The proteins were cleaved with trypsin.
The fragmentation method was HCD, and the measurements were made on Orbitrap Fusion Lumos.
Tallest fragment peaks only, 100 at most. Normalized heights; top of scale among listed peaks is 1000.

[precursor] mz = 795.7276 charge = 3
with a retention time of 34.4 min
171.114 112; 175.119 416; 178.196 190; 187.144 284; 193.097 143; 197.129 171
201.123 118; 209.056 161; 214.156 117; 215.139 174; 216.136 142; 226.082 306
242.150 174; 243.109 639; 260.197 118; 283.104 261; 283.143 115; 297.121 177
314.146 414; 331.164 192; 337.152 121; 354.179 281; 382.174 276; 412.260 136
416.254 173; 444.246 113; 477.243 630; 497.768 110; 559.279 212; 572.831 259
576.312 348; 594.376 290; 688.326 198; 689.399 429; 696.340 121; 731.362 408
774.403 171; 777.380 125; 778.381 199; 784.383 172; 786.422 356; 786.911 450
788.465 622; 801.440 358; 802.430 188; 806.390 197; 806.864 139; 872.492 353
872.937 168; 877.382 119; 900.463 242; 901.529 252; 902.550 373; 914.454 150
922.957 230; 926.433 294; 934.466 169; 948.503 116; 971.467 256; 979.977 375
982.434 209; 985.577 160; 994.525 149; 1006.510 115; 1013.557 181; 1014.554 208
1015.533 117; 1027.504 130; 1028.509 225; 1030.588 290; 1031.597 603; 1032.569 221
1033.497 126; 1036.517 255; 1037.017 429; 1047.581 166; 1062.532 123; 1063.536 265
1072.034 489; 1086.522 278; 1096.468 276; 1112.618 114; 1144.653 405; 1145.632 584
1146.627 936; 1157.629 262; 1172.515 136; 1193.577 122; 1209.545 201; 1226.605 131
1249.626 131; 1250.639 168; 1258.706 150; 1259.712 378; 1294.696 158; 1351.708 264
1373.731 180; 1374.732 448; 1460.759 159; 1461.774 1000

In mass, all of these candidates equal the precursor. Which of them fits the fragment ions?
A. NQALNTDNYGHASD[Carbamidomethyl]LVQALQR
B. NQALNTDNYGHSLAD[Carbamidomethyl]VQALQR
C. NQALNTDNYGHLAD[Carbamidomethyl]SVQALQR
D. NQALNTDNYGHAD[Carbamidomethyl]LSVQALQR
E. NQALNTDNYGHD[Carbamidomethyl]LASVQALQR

Answer: E
Matched b and y ions by option: 11 for A, 11 for B, 11 for C, 11 for D and 13 for E.

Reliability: 85%
Assigned peaks: {"y1": 175.119, "b2-NH3": 226.082, "b2": 243.109, "b3-NH3": 297.121, "b3": 314.146, "y3": 416.254, "y14-NH3 2+": 806.390, "y8": 872.492, "b16-NH3 2+": 877.382, "y16 2+": 922.957, "y17-NH3 2+": 971.467, "y17 2+": 979.977, "y9": 985.577, "y18-H2O 2+": 1027.504, "b19-NH3 2+": 1033.497, "y18 2+": 1036.517, "y18 2+ 13C": 1037.017, "y19-NH3 2+": 1063.536, "y19 2+": 1072.034, "y10": 1157.629, "y11": 1294.696, "y12": 1351.708}